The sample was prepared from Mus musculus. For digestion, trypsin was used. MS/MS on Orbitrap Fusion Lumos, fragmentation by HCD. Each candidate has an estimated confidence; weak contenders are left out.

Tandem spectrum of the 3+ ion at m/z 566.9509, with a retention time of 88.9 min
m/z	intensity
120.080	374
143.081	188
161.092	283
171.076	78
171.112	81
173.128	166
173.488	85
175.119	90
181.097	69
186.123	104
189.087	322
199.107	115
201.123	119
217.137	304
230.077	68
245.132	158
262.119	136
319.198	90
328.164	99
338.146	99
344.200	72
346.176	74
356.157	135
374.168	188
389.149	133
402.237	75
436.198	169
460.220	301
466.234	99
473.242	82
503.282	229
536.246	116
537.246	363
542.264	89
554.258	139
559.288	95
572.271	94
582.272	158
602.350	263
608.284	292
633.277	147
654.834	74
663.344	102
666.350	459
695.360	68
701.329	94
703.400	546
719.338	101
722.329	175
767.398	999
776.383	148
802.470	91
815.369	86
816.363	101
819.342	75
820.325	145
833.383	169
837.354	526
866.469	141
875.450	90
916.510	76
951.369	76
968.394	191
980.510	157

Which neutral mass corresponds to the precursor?
The neutral mass is 1697.831 Da, from (m/z − 1.00728) × 3.

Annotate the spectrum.
y(3) +TAK (319.198) | y(4) +M[Oxidation] (466.234) | y(6) +VT (666.350) | y(7) +T (767.398) | y(8) +V (866.469) | y(9) +N (980.510) | y(12)^2 +PTF (663.344) | b(2) +ST (189.087) | b(5) +GGA (374.168) | b(7) +PT (572.271) | b(8) +F (719.338) | b(9) +N (833.383) | y(2)-17 (201.123) | y(4)-64 (402.237) | y(5)-64 (503.282) | y(6)-64 (602.350) | y(7)-64 (703.400) | y(8)-64 (802.470) | y(9)-64 (916.510) | y(12)-17^2 (654.834) | b(2)-18 (171.076) | b(5)-18 (356.157) | b(7)-18 (554.258) | b(8)-18 (701.329) | b(9)-18 (815.369) | a(2) (161.092) | PTF-18 internal (328.164) | PTF internal (346.176) | PTFN internal (460.220) | PTFNV internal (559.288) | F immonium (120.080)

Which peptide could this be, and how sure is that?
STGGAPTFNVTVTM[Oxidation]TAK
Reliability: firm

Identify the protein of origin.
Profilin-1 (Pfn1, P62962), residues 92 to 108.

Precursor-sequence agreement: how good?
Calculated m/z 566.9504 implies an error of +0.8 ppm.